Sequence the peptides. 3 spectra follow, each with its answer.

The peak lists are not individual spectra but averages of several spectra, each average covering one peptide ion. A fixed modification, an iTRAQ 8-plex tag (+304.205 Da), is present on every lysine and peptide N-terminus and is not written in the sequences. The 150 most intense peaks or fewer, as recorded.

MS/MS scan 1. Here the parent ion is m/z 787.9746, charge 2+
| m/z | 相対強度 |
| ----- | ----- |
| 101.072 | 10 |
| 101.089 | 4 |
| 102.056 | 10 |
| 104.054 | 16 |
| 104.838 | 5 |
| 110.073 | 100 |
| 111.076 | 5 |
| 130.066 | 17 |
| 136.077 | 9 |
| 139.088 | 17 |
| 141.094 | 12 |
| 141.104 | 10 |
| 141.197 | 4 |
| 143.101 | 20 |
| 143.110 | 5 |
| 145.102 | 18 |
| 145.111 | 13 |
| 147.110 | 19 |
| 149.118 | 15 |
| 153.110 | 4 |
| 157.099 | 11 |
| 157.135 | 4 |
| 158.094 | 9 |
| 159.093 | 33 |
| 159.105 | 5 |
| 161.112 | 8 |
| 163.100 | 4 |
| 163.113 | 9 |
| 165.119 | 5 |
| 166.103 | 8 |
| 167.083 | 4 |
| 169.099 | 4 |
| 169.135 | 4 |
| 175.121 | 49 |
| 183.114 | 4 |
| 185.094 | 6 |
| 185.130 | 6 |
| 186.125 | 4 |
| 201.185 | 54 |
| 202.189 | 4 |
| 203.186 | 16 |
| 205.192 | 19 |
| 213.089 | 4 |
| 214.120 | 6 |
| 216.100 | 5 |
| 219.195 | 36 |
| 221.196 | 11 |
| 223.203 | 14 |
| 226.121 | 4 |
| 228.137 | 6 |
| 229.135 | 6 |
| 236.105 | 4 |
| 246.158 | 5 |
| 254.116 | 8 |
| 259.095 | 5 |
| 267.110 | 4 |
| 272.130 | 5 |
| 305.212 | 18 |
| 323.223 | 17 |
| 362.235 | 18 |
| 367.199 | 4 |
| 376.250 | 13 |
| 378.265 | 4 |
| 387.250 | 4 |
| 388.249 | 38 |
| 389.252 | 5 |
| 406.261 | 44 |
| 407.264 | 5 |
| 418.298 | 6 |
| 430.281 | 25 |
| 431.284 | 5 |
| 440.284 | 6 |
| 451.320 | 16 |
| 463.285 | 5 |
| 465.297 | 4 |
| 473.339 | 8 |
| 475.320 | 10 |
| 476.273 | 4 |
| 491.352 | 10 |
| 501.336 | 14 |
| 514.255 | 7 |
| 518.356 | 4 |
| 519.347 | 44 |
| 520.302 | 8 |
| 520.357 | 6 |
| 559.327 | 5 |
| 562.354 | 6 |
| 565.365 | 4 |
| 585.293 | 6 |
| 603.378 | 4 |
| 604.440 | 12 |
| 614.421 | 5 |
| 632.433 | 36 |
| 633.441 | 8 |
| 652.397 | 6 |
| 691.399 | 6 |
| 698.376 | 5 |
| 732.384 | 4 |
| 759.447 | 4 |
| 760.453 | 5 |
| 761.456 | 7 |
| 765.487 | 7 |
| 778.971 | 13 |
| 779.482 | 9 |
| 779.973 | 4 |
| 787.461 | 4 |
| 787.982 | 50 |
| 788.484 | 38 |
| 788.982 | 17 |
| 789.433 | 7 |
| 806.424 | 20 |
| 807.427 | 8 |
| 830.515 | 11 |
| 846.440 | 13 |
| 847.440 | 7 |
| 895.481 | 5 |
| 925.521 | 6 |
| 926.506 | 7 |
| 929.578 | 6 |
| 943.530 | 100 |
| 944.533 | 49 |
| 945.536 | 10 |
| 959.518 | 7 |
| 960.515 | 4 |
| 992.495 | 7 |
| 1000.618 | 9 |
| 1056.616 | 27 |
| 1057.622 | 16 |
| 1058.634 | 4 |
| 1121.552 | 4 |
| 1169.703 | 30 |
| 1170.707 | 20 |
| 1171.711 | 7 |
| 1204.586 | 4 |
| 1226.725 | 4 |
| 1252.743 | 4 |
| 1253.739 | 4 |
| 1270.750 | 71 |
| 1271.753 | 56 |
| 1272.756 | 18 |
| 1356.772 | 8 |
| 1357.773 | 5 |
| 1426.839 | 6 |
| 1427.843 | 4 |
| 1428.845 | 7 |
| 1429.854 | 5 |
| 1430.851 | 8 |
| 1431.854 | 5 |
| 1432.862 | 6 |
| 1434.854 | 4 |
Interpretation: TLLPSSIEALAR (99%)
Chemical formula: C63[13C]7H123N18[15N]O21 | Intensity explained: 40% | Species: Escherichia coli | Order not shown by the fragments: P4-S5, S6-I7, A9-L10
What each peak is:
- y1, 175.121
- y2, 246.158
- y4, 430.281
- y5, 559.327
- y7, 759.447
- y9, 943.530
- y10, 1056.616
- y11, 1169.703
- b1, 406.261
- b2, 519.347
- b3, 632.433
- y1-NH3, 158.094
- y2-NH3, 229.135
- y9-H2O, 925.521
- y9-NH3, 926.506
- y10-NH3++, 520.302
- b2-H2O, 501.336
- b3-H2O, 614.421
- a1, 378.265
- a2, 491.352
- a3, 604.440
- precursor-H2O++, 778.971
- precursor-NH3++, 779.482
- precursor++, 787.982
- int(PSS-H2O), 254.116
- int(PSS), 272.130
- int(PSSIE), 514.255
- int(PSSIEA), 585.293
- immonium E, 102.056
- tag ion, 305.212
- b1 isotope, 407.264
- y4 isotope, 431.284
- b2 isotope, 520.357
- b3 isotope, 633.441
- precursor-NH3++ isotope, 779.973
- precursor++ isotope, 788.484
- precursor++ 2nd isotope, 788.982
- y9 isotope, 944.533
- y9 2nd isotope, 945.536
- y10 isotope, 1057.622
- y10 2nd isotope, 1058.634
- y11 isotope, 1170.707
- y11 2nd isotope, 1171.711

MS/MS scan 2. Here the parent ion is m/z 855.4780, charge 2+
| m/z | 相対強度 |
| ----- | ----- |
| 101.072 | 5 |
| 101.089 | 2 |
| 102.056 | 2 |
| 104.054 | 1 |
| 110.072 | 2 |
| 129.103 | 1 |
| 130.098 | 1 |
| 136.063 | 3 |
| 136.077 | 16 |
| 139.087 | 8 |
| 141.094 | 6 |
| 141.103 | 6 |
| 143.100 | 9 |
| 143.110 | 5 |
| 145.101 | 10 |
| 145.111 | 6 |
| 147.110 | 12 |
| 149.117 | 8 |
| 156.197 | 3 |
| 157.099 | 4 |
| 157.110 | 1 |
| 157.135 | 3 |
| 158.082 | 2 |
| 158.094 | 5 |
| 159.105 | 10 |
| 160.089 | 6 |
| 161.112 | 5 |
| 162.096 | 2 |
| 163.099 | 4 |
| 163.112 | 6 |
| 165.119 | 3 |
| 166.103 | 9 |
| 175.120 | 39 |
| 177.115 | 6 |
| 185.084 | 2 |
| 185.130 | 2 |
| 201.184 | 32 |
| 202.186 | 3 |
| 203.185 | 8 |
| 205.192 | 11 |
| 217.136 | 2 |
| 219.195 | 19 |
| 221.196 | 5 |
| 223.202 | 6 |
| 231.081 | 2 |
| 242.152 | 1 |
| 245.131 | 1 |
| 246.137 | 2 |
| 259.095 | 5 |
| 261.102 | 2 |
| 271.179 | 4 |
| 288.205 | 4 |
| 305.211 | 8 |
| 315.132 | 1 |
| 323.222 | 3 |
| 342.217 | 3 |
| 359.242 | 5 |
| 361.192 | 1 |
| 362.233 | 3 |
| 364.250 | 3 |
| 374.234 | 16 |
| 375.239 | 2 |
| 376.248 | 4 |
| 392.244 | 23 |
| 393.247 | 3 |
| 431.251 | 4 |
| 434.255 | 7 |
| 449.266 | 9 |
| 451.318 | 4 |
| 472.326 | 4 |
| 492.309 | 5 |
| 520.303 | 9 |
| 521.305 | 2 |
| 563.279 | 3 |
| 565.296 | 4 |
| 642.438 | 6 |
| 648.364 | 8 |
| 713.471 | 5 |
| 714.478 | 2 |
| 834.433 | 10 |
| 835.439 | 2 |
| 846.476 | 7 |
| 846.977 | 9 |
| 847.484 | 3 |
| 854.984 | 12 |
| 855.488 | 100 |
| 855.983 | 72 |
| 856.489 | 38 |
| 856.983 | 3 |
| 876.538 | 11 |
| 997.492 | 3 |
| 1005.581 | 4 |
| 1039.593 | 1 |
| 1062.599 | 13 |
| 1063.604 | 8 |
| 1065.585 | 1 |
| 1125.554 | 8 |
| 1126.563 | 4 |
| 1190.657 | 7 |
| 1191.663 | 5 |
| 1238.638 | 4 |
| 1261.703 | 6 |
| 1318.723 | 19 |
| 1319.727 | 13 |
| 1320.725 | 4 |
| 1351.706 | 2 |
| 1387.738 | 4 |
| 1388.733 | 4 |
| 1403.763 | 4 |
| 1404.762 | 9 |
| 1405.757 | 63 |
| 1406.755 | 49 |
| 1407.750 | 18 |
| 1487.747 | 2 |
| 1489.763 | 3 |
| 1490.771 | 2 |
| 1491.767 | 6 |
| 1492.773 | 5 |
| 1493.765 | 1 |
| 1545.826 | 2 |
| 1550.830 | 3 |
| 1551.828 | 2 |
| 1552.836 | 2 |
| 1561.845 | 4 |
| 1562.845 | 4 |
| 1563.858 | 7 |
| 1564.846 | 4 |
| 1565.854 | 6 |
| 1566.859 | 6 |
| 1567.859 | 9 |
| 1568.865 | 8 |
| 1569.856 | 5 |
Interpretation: SGAQGEYAGLLAIR (99%)
Chemical formula: C68[13C]7H124N21[15N]O23 | Intensity explained: 63% | Species: Escherichia coli | Order not shown by the fragments: none
What each peak is:
- y1, 175.120
- y2, 288.205
- y3, 359.242
- y4, 472.326
- y6, 642.438
- y7, 713.471
- y8, 876.538
- y9, 1005.581
- y10, 1062.599
- y11, 1190.657
- y12, 1261.703
- y13, 1318.723
- b1, 392.244
- b2, 449.266
- b3, 520.303
- b4, 648.364
- b6, 834.433
- b7, 997.492
- b9, 1125.554
- b10, 1238.638
- b11, 1351.706
- y1-H2O, 157.110
- y1-NH3, 158.094
- y2-NH3, 271.179
- y3-NH3, 342.217
- b2-H2O, 431.251
- b12-H2O, 1404.762
- b12-NH3, 1405.757
- a1, 364.250
- a3, 492.309
- precursor-H2O++, 846.476
- precursor-NH3++, 846.977
- precursor++, 855.488
- int(LA-CO), 157.135
- int(LA), 185.130
- int(AGL), 242.152
- int(QGE), 315.132
- immonium Q, 101.072
- immonium E, 102.056
- immonium Y, 136.077
- tag ion, 305.211
- b1 isotope, 393.247
- b3 isotope, 521.305
- y7 isotope, 714.478
- b6 isotope, 835.439
- precursor-NH3++ isotope, 847.484
- precursor++ isotope, 855.983
- precursor++ 2nd isotope, 856.489
- precursor++ 3rd isotope, 856.983
- y10 isotope, 1063.604
- b9 isotope, 1126.563
- y11 isotope, 1191.663
- y13 isotope, 1319.727
- y13 2nd isotope, 1320.725
- b12-NH3 isotope, 1406.755
- b12-NH3 2nd isotope, 1407.750

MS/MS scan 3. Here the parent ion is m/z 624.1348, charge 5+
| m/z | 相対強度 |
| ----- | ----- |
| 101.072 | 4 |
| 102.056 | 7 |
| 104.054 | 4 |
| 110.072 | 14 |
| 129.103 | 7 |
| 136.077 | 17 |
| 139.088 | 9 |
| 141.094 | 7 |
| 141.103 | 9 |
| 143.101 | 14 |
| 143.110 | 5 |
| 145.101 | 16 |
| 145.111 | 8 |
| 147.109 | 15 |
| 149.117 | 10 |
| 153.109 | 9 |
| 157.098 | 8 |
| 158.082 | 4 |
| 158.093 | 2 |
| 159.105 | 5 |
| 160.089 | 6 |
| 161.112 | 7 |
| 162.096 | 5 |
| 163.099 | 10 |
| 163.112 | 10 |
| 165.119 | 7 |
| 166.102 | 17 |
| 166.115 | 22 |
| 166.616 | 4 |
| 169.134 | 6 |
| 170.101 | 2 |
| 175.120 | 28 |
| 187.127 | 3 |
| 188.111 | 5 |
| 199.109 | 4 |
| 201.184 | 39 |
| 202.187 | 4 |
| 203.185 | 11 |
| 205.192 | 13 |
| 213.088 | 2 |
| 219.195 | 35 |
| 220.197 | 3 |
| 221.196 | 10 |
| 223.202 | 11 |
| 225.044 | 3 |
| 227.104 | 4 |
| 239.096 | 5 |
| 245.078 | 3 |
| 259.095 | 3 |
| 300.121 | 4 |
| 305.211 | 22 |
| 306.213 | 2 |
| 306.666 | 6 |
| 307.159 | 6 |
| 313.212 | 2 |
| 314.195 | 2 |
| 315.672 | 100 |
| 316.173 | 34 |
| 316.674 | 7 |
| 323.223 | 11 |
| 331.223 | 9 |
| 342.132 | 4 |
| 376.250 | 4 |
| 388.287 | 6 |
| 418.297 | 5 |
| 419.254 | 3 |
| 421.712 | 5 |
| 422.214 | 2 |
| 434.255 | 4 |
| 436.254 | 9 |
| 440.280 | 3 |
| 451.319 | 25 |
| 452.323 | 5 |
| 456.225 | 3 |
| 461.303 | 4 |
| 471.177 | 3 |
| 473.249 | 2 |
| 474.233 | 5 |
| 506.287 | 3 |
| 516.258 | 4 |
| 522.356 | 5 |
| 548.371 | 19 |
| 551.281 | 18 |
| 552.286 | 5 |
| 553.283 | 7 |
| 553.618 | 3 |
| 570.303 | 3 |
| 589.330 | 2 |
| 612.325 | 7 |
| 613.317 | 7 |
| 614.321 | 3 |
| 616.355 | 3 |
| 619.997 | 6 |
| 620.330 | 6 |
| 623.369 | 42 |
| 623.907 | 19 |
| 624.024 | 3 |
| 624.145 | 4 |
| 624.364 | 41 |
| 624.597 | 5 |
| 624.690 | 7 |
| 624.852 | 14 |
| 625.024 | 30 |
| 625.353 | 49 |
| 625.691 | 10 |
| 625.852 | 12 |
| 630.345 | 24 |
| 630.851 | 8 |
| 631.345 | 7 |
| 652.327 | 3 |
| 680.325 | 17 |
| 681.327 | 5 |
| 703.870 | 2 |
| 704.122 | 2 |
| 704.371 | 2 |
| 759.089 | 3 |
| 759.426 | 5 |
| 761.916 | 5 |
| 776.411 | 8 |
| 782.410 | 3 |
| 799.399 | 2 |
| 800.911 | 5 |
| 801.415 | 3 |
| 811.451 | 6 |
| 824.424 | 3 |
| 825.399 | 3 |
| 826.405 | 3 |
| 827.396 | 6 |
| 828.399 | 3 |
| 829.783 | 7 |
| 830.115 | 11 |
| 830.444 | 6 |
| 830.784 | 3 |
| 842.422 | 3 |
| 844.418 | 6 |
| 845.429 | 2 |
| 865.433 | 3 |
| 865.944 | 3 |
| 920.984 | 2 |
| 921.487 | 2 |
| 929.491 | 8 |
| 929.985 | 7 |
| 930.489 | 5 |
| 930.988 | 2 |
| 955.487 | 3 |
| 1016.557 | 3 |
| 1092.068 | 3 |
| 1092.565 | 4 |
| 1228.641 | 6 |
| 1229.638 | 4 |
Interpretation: MDEFKPEDELKPDPSDRR (99%)
Chemical formula: C114[13C]21H218N35[15N]3O43S | Intensity explained: 35% | Species: Escherichia coli | Order not shown by the fragments: P6-D8, L10-K11, P12-D13, P14-D16
What each peak is:
- y1, 175.120
- y2, 331.223
- y2++, 166.115
- y5++, 315.672
- y7, 842.422
- y7++, 421.712
- y10+++, 506.287
- y13++, 929.491
- y13+++, 619.997
- b1, 436.254
- b2, 551.281
- b3, 680.325
- b4, 827.396
- b8++, 800.911
- b9++, 865.433
- b11+++, 759.089
- b13+++, 829.783
- y1-NH3, 158.093
- y2-H2O, 313.212
- y2-NH3, 314.195
- y4-NH3, 516.258
- y5-H2O, 612.325
- y5-H2O++, 306.666
- y5-NH3++, 307.159
- y7-NH3, 825.399
- y13-NH3++, 920.984
- a3, 652.327
- a4, 799.399
- precursor^5, 624.145
- int(DPS), 300.121
- int(PED), 342.132
- int(PSDR), 456.225
- int(PEDE), 471.177
- int(PEDELK), 1016.557
- immonium E, 102.056
- immonium M, 104.054
- tag ion, 305.211
- y2++ isotope, 166.616
- tag ion isotope, 306.213
- y5++ isotope, 316.173
- y5++ 2nd isotope, 316.674
- y7++ isotope, 422.214
- b2 isotope, 552.286
- y13+++ isotope, 620.330
- b3 isotope, 681.327
- b11+++ isotope, 759.426
- b8++ isotope, 801.415
- y7-NH3 isotope, 826.405
- b4 isotope, 828.399
- b13+++ isotope, 830.115
- b13+++ 2nd isotope, 830.444
- b13+++ 3rd isotope, 830.784
- b9++ isotope, 865.944
- y13-NH3++ isotope, 921.487
- y13++ isotope, 929.985
- y13++ 2nd isotope, 930.489
- y13++ 3rd isotope, 930.988

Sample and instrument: The sample analysed here came from Escherichia coli. Fragmentation method: HCD.